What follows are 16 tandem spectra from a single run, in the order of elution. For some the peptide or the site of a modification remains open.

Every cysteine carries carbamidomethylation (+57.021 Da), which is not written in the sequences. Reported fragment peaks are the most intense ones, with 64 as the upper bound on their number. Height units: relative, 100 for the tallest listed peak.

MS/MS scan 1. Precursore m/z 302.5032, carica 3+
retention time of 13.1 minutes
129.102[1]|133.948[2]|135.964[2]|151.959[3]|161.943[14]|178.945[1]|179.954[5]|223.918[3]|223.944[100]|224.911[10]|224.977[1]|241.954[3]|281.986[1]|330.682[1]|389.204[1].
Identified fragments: y7++ at 389.204 | y1-H2O at 129.102
Best hit: KIAPMM(ox)AK
Probability: 35%
Other possibilities: KIAPM(ox)MAK [25%]
Too few site-determining ions to place the modification firmly.

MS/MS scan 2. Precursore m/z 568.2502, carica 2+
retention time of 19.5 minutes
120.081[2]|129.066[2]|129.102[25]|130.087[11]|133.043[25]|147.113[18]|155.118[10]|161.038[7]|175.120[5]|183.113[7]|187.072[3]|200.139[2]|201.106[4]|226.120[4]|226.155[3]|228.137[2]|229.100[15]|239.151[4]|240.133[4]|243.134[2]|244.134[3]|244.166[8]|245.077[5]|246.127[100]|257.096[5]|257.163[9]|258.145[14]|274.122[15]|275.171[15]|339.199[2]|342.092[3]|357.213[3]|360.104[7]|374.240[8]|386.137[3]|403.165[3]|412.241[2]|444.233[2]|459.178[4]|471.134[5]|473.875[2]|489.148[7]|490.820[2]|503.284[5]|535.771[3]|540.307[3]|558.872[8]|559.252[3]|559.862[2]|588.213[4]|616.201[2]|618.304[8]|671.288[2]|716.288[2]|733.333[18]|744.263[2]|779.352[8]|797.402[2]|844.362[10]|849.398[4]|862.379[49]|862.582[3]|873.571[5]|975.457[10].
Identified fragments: y1 +K at 147.113 | y2 +Q at 275.171 | y3 +V at 374.240 | y4 +E at 503.284 | y5 +D at 618.304 | y6 +D at 733.333 | y7 +E at 862.379 | y8 +L at 975.457 | b2 +CL at 274.122 | b3 +E at 403.165 | y1-H2O at 129.102 | y1-NH3 at 130.087 | y2-H2O at 257.163 | y2-NH3 at 258.145 | y3-NH3 at 357.213 | y7-H2O at 844.362 | a1 at 133.043 | a2 at 246.127 | int LE at 243.134 | int ED at 245.077 | int EDD-H2O at 342.092 | int EDD at 360.104 | int EDDE at 489.148
Best hit: CLEDDEVQK
Probability: 99%
Calculated mass: 1134.4863 Da
Intensity explained: 69%
Stretches of unproven order: none

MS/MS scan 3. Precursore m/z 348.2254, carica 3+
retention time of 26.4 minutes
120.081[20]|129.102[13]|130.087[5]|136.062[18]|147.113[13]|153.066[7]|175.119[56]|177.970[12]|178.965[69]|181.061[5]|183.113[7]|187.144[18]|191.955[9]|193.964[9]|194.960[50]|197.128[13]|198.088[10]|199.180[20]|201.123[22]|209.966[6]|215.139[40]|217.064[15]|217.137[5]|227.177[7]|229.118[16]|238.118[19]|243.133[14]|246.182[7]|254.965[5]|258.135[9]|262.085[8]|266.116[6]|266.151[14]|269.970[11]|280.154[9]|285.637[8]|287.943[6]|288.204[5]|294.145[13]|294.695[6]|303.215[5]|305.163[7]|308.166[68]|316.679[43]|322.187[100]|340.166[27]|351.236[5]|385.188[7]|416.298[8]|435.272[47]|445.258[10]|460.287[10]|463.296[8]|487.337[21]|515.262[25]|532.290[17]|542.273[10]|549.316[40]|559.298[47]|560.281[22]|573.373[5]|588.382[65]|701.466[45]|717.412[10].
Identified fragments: y1 +K at 147.113 | y2 +R at 303.215 | y3 +L at 416.298 | y4 +A at 487.337 | y5 +T at 588.382 | y5++ at 294.695 | y6 +L at 701.466 | y6++ at 351.236 | b2 +VE at 229.118 | y1-H2O at 129.102 | y1-NH3 at 130.087 | y8-H2O++ at 463.296 | a2 at 201.123
Best hit: VEILTALRK
Probability: 99%
Calculated mass: 1041.6546 Da
Intensity explained: 19%
Stretches of unproven order: V1-E2

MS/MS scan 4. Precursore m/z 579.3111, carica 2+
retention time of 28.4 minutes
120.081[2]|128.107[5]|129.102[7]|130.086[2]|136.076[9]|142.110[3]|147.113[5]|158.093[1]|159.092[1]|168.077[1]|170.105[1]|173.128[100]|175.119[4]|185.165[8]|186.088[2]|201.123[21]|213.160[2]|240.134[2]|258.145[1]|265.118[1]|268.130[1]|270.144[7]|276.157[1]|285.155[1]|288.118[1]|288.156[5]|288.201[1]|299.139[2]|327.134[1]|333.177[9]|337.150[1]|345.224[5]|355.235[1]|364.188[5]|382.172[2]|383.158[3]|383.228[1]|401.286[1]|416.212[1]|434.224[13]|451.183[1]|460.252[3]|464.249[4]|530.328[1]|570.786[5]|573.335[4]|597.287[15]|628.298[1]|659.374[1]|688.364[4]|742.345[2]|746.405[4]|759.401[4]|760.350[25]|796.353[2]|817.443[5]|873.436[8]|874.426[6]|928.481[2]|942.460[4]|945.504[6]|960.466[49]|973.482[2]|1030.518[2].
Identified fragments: y1 +R at 175.119 | y2 +L at 288.201 | y3 +L at 401.286 | y4 +E at 530.328 | y5 +E at 659.374 | b5 at 628.298 | y1-NH3 at 158.093
Best hit: QQLEEELLR
Probability: 80%
Other possibilities: PKDGETIELR [5%]
More than one sequence is compatible with the scan.

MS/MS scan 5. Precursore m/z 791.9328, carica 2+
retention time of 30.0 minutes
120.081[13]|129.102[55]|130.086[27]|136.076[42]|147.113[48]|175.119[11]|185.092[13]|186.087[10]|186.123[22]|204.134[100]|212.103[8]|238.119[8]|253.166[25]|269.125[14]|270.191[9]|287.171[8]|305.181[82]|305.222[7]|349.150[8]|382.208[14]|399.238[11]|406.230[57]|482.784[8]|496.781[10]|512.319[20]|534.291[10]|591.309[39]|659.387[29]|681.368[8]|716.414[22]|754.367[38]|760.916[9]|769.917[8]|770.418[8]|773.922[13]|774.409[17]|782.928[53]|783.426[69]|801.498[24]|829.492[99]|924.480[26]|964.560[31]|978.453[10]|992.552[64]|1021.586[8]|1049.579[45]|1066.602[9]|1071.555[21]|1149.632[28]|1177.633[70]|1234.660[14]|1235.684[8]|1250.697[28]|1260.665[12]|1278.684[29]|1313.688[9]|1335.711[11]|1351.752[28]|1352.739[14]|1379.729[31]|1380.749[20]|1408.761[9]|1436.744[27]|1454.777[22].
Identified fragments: y1 +K at 147.113 | y2 +G at 204.134 | y3 +T at 305.181 | y4 +T at 406.230 | y5 +Q at 534.291 | y6 +G at 591.309 | y7 +Y at 754.367 | y9 +GL at 924.480 | y10 +F at 1071.555 | b2 +LR at 270.191 | b3 +E at 399.238 | b4 +I at 512.319 | b5 +F at 659.387 | b6 +G at 716.414 | b7 +L at 829.492 | b8 +Y at 992.552 | b8++ at 496.781 | b9 +G at 1049.579 | b10 +Q at 1177.633 | b11 +T at 1278.684 | b12 +T at 1379.729 | b13 +G at 1436.744 | y1-H2O at 129.102 | y1-NH3 at 130.086 | y2-H2O at 186.123 | y3-H2O at 287.171 | b2-NH3 at 253.166 | b3-NH3 at 382.208 | b11-H2O at 1260.665 | b12-H2O++ at 681.368 | a7 at 801.498 | a8 at 964.560 | a9 at 1021.586 | a11 at 1250.697 | a13 at 1408.761 | precursor-H2O++ at 782.928 | precursor-NH3++ at 783.426 | int GQ at 186.087 | int YGQ at 349.150 | immonium F at 120.081 | immonium Y at 136.076
Best hit: LREIFGLYGQTTGK
Probability: 99%
Calculated mass: 1581.8515 Da
Intensity explained: 82%
Stretches of unproven order: L1-R2

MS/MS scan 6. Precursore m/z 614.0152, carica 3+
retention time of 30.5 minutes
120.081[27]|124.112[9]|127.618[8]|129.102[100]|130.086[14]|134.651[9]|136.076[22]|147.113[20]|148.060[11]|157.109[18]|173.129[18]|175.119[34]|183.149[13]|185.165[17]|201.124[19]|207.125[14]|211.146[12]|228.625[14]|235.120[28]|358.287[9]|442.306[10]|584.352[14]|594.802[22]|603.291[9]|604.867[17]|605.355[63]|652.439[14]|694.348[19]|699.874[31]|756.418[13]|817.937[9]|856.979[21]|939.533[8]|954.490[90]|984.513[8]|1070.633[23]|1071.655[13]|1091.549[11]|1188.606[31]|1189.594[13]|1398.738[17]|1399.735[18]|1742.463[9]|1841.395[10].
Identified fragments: y1 +E at 148.060 | y8 at 954.490 | y9 +H at 1091.549 | y10 +P at 1188.606 | y10++ at 594.802 | y12 +PL at 1398.738 | y12++ at 699.874 | y13++ +I at 756.418 | b4 at 442.306 | b6 +PL at 652.439 | int PVRPED at 694.348 | y12 isotope at 1399.735
Best hit: KSIIPLPHPVRPEDIE
Probability: 90%
Calculated mass: 1839.0254 Da
Intensity explained: 31%
Stretches of unproven order: K1-I3, P5-L6, P9-I15

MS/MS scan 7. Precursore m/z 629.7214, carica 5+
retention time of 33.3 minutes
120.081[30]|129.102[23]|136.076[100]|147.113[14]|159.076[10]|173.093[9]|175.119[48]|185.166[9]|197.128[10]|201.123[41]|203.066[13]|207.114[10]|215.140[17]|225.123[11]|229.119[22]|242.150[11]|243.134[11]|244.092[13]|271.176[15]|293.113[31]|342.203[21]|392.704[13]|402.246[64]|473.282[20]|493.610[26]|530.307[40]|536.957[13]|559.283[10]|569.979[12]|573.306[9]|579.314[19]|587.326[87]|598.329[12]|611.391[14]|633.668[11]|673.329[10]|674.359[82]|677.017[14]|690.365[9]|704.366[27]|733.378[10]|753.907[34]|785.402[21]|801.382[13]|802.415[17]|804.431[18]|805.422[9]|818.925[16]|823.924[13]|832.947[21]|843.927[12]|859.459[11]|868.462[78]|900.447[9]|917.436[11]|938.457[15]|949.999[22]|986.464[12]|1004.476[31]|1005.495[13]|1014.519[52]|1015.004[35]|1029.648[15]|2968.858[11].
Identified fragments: y1 +R at 175.119 | y4 +GGL at 402.246 | y5 +A at 473.282 | y6 +G at 530.307 | y7 +G at 587.326 | y8 +S at 674.359 | y9 +Q at 802.415 | y10 +D at 917.436 | y11 +S at 1004.476 | y12++ +I at 559.283 | b6 at 801.382 | b7 +H at 938.457 | b11++ at 704.366 | b12++ +V at 753.907 | b13++ +T at 804.431 | b14++ +G at 832.947 | b15++ +A at 868.462 | b15+++ at 579.314 | b16++ +Y at 949.999 | b16+++ at 633.668 | b17++ +E at 1014.519 | y2-NH3 at 271.176 | y9-NH3 at 785.402 | y9-H2O++ at 392.704 | y11-H2O at 986.464 | b14-H2O++ at 823.924 | b15-H2O++ at 859.459 | b17-H2O++ at 1005.495 | int TG at 159.076 | int VT at 201.123 | int SD at 203.066 | int EI-CO at 215.140 | int EI-H2O at 225.123 | int DL at 229.119 | int EI at 243.134 | int DQ at 244.092 | int YE at 293.113 | int DLL at 342.203 | immonium Y at 136.076
Best hit: CLREEIHKDLLVTGAYEISDQSGGAGGLR
Probability: 99%
Calculated mass: 3143.5670 Da
Intensity explained: 76%
Stretches of unproven order: C1-I6, K8-L11, G26-L28

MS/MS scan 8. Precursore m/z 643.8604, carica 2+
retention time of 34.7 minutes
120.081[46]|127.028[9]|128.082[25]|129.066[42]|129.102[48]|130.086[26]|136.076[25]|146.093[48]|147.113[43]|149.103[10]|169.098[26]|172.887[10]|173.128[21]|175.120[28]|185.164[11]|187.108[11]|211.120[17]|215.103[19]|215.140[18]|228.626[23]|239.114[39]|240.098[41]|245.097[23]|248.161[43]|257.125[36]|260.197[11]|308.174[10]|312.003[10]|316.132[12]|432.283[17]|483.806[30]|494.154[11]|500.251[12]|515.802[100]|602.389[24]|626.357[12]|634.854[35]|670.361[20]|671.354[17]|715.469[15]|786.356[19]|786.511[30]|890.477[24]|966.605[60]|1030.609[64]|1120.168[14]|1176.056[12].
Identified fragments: y1 +K at 147.113 | y2 +T at 248.161 | y4 +AL at 432.283 | y6 +AV at 602.389 | y7 +L at 715.469 | y8 +A at 786.511 | y10 +PM(ox) at 1030.609 | y10++ at 515.802 | b2 +QQ at 257.125 | y1-H2O at 129.102 | y1-NH3 at 130.086 | y10-CH4SO at 966.605 | y10-CH4SO++ at 483.806 | b2-H2O at 239.114 | b2-NH3 at 240.098 | precursor-H2O++ at 634.854 | int LT at 215.140 | int PM(ox) at 245.097 | int PM(ox)A at 316.132 | int PM(ox)ALA at 500.251
Best hit: QQPM(ox)ALAVALTK
Probability: 99%
Calculated mass: 1285.7064 Da
Intensity explained: 57%
Stretches of unproven order: P3-M4, A7-V8, A9-L10

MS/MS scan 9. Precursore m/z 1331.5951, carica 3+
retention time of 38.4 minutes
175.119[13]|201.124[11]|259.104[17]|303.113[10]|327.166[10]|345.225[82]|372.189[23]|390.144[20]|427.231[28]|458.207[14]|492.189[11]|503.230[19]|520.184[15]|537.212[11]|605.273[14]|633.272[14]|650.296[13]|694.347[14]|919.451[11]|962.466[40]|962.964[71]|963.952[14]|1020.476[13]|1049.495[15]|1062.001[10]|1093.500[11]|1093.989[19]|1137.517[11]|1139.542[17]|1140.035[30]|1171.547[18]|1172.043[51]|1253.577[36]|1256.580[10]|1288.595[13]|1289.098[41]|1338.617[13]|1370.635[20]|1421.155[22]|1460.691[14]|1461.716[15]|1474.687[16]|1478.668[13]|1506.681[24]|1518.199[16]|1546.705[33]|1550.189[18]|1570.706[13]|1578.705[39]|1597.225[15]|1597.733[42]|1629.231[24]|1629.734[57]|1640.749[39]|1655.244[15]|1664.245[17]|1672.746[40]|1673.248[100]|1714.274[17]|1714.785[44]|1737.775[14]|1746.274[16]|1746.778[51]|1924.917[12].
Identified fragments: y1 +R at 175.119 | y3 +LG at 345.225 | y6 +AYD at 694.347 | y9 +PEE at 1049.495 | y13 at 1460.691 | y17++ at 962.466 | y19++ +M(ox)D at 1093.500 | y21++ +GV at 1171.547 | y23++ +AY at 1288.595 | b2 +LS at 201.124 | b4 +GN at 372.189 | b5 +M at 503.230 | b6 +F at 650.296 | y21-CH4SO++ at 1139.542 | b6-NH3 at 633.272 | y17++ isotope at 962.964 | y21-CH4SO++ isotope at 1140.035
Best hit: LSGNMFSTGSGNTYAYGVM(ox)DSGYRPNLSPEEAYDLGR
Probability: 90%
Calculated mass: 3991.7629 Da
Intensity explained: 27%
Stretches of unproven order: L1-S2, G3-N4, S7-Y14, A15-Y16, G17-V18, M19-D20, S21-R24, P25-S28, P29-E31, A32-D34, L35-G36

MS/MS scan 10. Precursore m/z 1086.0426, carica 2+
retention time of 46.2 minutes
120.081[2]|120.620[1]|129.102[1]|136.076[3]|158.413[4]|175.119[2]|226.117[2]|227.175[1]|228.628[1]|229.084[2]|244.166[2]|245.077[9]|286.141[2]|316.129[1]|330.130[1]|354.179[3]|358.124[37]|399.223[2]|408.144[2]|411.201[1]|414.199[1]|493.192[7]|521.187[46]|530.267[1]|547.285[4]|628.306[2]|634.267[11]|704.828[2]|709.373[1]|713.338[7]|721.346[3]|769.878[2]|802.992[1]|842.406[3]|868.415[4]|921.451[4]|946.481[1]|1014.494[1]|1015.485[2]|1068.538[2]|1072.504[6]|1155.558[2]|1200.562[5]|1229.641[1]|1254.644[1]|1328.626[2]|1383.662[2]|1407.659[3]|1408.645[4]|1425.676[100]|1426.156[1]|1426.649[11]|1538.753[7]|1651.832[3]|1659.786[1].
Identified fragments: y7 at 709.373 | y9 +PD at 921.451 | y10 +F at 1068.538 | y11 +S at 1155.558 | y12 +V at 1254.644 | y13 +E at 1383.662 | y15 +EF at 1659.786 | b3 +GDL at 286.141 | b4 +L at 399.223 | y1-H2O at 129.102 | immonium F at 120.081
Best hit: GDLLIEFEVSFPDTISSSSK
Probability: 90%
Calculated mass: 2170.0681 Da
Intensity explained: 6%
Stretches of unproven order: G1-L3, E6-F7, P12-D13, T14-K20

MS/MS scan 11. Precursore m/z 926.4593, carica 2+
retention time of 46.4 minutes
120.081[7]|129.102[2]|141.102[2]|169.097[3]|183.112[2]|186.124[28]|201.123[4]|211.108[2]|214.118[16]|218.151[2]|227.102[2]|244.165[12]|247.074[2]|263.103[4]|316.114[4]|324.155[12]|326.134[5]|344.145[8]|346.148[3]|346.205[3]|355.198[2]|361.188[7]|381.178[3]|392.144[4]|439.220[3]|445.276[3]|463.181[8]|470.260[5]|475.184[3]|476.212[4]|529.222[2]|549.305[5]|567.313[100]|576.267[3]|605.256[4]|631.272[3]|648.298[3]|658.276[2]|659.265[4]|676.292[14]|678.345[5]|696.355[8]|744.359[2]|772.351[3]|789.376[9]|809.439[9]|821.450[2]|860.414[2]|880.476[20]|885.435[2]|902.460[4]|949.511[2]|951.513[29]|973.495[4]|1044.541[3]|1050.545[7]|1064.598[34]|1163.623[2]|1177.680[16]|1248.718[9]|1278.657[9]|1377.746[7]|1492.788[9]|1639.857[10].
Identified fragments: y2 +AK at 218.151 | y3 +Q at 346.205 | y4 +V at 445.276 | y8 at 949.511 | y9 +T at 1050.545 | y10 +I at 1163.623 | y11 +D at 1278.657 | y12 +V at 1377.746 | b3 +EVD at 344.145 | b4 +M at 475.184 | y1-H2O at 129.102 | b2-H2O at 211.108 | b3-H2O at 326.134 | a2 at 201.123 | immonium F at 120.081
Best hit: EVDMVDITEDFLVQAK
Probability: 90%
Calculated mass: 1850.8972 Da
Intensity explained: 13%
Stretches of unproven order: E1-D3, E9-L12, A15-K16

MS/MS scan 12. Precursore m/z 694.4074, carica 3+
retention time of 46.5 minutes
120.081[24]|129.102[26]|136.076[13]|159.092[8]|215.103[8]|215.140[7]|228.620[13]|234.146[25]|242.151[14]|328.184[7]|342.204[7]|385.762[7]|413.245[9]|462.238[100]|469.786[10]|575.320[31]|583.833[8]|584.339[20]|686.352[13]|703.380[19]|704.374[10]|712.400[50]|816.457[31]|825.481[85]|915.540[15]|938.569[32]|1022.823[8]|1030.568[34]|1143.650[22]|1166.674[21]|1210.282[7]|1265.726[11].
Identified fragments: y2 +SK at 234.146 | y4 +PM at 462.238 | y5 +L at 575.320 | y6 +Q at 703.380 | y7 +L at 816.457 | y8 +V at 915.540 | y9 +D at 1030.568 | y10 +I at 1143.650 | b6 at 584.339 | b7 +Q at 712.400 | b8 +I at 825.481 | b8++ at 413.245 | b9 +I at 938.569 | b9++ at 469.786 | b11 +ID at 1166.674 | b11++ at 583.833 | b12 +V at 1265.726 | y1-H2O at 129.102 | y6-NH3 at 686.352 | int DV at 215.103 | int QI at 242.151 | int IDV at 328.184 | int IID at 342.204
Best hit: KALEAAQIIIDVLQLPMSK
Probability: 99%
Calculated mass: 2080.1966 Da
Intensity explained: 86%
Stretches of unproven order: K1-A6, P16-M17, S18-K19

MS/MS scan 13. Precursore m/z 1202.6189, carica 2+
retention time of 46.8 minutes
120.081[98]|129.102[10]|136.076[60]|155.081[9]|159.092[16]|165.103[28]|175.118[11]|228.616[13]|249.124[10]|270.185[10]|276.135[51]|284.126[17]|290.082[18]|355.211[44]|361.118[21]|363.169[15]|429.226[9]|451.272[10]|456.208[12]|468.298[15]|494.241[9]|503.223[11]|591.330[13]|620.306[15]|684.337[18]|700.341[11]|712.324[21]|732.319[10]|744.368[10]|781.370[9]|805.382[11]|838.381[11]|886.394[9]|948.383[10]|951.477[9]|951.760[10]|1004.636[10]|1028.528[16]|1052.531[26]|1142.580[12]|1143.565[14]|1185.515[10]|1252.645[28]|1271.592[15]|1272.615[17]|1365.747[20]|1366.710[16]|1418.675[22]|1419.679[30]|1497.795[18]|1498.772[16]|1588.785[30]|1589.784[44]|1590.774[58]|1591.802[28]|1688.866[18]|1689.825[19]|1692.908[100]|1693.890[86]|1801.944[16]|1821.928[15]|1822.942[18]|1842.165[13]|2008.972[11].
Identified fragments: y1 +R at 175.118 | y9 at 1052.531 | y11 +SL at 1252.645 | y16 at 1821.928 | b6 at 712.324 | b15-H2O at 1591.802 | immonium Y at 136.076 | immonium W at 159.092 | y16 isotope at 1822.942
Best hit: LGPEWEPMVLSLGLSQTDIYR
Probability: 90%
Calculated mass: 2403.2144 Da
Intensity explained: 16%
Stretches of unproven order: L1-W5, P7-L10, S11-L12, G13-Y20

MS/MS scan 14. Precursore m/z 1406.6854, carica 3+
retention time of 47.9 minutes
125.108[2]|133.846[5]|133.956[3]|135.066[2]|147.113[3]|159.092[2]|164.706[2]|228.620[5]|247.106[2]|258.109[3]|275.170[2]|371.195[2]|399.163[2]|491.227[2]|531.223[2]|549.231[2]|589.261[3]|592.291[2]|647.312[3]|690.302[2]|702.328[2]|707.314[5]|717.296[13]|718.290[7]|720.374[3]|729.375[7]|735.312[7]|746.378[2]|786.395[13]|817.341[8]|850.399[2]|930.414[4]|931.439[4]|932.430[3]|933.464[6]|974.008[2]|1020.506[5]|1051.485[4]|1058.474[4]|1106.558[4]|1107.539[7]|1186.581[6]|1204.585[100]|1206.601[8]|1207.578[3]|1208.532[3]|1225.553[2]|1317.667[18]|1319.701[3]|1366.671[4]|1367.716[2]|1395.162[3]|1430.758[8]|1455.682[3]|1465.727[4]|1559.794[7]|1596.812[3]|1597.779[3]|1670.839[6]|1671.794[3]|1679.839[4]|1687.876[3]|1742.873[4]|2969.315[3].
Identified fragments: y1 +K at 147.113 | y2 +Q at 275.170 | y6 at 729.375 | y7 +G at 786.395 | y8 +F at 933.464 | y9 +S at 1020.506 | y10 +S at 1107.539 | y11 +P at 1204.585 | y12 +L at 1317.667 | y13 +L at 1430.758 | y14 +E at 1559.794 | y15 +Q at 1687.876 | b5 at 549.231 | b6 +W at 735.312 | b8 +PV at 931.439 | b10 +YM at 1225.553 | y11-H2O at 1186.581 | y15-NH3 at 1670.839 | b5-H2O at 531.223 | b6-H2O at 717.296 | b6-NH3 at 718.290 | b10-NH3 at 1208.532 | b21-H2O++ at 1207.578 | a6 at 707.314 | int QE at 258.109 | int QEL at 371.195 | int PVYMTK at 720.374 | immonium W at 159.092
Best hit: EFGTNWPVYMTKPDGTYIVMTVQELLPSSFGPEDLQK
Probability: 90%
Calculated mass: 4217.0377 Da
Intensity explained: 68%
Stretches of unproven order: E1-N5, P7-V8, Y9-M10, T11-V22, P32-L35

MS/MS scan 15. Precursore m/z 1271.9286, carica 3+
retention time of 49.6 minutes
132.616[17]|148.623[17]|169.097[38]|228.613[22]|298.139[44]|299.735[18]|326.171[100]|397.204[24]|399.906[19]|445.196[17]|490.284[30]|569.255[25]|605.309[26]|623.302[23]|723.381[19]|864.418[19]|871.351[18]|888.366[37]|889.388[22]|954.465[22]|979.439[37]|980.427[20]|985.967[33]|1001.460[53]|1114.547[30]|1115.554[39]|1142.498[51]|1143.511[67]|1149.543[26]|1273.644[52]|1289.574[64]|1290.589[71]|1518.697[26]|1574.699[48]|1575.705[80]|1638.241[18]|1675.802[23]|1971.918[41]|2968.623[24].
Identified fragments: y4 at 490.284 | y5 +D at 605.309 | y7 +CV at 864.418 | y8 +D at 979.439 | y9 +Y at 1142.498 | y10 +F at 1289.574 | y13 +GDL at 1574.699 | y17++ at 985.967 | b8 at 888.366 | b9 +I at 1001.460 | b10 +L at 1114.547 | b14 at 1518.697 | b8-NH3 at 871.351 | int PAE at 298.139 | int PLD at 326.171 | int VDTE at 445.196 | int PAEVGD at 569.255 | int PLDPAE at 623.302 | b10 isotope at 1115.554 | y9 isotope at 1143.511 | y13 isotope at 1575.705
Best hit: QGLEAMEEILTSSEPLDPAEVGDLFYDCVDTEIK
Probability: 90%
Calculated mass: 3812.7536 Da
Intensity explained: 64%
Stretches of unproven order: Q1-E8, T11-E14, P15-D17, P18-V21, G22-L24, C28-V29, T31-K34

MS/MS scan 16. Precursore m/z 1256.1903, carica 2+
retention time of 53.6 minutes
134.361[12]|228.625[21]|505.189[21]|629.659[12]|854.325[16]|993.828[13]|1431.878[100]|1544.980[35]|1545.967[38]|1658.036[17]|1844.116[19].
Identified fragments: y13 at 1431.878 | y14 +L at 1544.980 | y15 +I at 1658.036 | y16 +W at 1844.116 | b4 at 505.189 | b6 +YW at 854.325
Best hit: SCWAYWILPIIGAVLLGFLYR
Probability: 90%
Calculated mass: 2510.3548 Da
Intensity explained: 68%
Stretches of unproven order: S1-A4, P9-R21

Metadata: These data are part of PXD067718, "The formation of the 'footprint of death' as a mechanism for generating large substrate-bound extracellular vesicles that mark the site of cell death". Species: Homo sapiens. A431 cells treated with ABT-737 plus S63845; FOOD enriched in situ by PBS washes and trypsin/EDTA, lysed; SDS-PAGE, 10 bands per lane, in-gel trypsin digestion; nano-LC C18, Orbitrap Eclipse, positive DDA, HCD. Recorded for this sample: strain: A431; treatment: BH3-mimetic cocktail (ABT-737 plus S63845); dose: 2.5 µM ABT-737, 0.5 µM S63845. The proteins had been digested by trypsin. Note that the data were acquired on Orbitrap Eclipse with HCD fragmentation.